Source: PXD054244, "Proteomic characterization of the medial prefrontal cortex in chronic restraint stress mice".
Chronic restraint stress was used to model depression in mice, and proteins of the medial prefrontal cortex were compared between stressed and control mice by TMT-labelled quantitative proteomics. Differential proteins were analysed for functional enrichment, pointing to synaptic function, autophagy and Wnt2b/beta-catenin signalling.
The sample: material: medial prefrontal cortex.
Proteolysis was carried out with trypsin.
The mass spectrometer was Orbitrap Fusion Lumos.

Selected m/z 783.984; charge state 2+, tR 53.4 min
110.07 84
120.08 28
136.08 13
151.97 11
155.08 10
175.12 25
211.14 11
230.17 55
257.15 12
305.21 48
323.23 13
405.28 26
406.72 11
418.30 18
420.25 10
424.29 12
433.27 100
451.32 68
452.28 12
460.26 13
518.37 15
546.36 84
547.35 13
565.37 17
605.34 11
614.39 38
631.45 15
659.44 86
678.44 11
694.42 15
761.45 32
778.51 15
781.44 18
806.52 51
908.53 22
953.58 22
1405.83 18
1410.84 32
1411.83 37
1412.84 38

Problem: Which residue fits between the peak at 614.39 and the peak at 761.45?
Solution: The observed gap, 147.06, agrees with the residue mass of phenylalanine (F), 147.07.

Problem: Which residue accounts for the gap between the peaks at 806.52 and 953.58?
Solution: The residue mass of phenylalanine (F) is 147.07, which matches the gap of 147.06.

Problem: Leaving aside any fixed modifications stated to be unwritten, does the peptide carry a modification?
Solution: Yes. Modification list: a TMTpro tag on the N-terminus and a TMTpro tag on K7.

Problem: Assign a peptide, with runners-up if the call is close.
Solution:
- [TMTpro]-QLLFFYK[TMTpro] [almost certain, 99%]

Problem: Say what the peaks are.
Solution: {"y1": 451.32, "y2": 614.39, "y3": 761.45, "y4": 908.53, "b1": 433.27, "b2": 546.36, "b3": 659.44, "b4": 806.52, "b5": 953.58, "a1": 405.28, "a2": 518.37, "a3": 631.45, "imm(F)": 120.08, "imm(Y)": 136.08, "tag ion": 305.21}

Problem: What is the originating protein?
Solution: Ubiquitin-protein ligase E3C (Ube3c, Q80U95), residues 100 to 106.

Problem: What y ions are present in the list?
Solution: y1, y2, y3 and y4.